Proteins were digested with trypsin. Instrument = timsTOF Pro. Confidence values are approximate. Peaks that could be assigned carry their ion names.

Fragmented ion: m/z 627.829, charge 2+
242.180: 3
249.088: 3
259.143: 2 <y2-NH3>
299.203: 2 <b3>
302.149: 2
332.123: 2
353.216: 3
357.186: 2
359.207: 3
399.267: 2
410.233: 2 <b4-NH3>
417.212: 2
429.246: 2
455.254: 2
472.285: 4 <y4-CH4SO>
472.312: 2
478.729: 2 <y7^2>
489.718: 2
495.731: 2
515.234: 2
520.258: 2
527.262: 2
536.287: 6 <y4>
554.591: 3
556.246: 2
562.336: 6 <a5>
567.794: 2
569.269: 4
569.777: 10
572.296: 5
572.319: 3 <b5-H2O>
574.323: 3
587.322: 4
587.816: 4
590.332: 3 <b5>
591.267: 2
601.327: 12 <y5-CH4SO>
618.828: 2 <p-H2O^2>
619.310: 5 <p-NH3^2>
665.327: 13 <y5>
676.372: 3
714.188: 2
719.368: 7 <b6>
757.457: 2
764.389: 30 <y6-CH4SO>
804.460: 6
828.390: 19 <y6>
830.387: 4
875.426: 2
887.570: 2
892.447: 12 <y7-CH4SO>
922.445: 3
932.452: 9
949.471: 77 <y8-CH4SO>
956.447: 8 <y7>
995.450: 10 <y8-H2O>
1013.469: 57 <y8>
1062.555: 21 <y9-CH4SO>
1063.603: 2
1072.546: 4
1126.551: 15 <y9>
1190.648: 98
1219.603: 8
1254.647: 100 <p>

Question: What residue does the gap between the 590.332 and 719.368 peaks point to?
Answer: Observed 129.036, residue mass 129.043, matched to glutamate (E).

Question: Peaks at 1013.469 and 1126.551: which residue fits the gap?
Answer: A residue mass of 113.084, that of leucine or isoleucine (L/I), matches the observed gap of 113.082.

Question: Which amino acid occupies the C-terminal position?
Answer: Arginine [R].

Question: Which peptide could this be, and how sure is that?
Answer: KLGQYEIM[+15.9949]TR (99%)

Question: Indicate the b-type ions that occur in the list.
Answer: b3, b5 and b6.